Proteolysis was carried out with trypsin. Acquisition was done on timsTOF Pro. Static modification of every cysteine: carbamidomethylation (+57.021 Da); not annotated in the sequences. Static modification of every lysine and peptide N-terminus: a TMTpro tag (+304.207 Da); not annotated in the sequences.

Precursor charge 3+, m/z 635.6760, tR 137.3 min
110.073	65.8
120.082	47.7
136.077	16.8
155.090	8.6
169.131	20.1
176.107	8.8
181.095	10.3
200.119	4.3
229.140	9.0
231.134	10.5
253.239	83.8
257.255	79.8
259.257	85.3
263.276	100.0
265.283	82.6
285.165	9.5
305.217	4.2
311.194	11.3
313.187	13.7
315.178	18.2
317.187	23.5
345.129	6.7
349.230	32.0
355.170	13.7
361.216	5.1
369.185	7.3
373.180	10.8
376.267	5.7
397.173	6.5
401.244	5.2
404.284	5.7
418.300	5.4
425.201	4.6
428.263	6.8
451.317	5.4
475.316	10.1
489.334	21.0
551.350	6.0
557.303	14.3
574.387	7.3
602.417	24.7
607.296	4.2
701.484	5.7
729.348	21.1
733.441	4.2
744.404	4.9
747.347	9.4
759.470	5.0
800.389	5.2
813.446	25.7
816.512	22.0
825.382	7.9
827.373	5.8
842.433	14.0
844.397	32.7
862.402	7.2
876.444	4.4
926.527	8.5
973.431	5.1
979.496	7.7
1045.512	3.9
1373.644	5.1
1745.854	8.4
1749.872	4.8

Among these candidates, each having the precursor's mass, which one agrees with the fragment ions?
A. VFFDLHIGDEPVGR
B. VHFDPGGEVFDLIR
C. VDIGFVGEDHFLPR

Option A: VFFDLHIGDEPVGR.

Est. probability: 99%
Peak assignments: 428.263 = y4+; 557.303 = y5+; 729.348 = y7+; 842.433 = y8+; 979.496 = y9+; 404.284 = b1+; 551.350 = b2+; 813.446 = b4+; 926.527 = b5+; 110.073 = imm. H; 120.082 = imm. F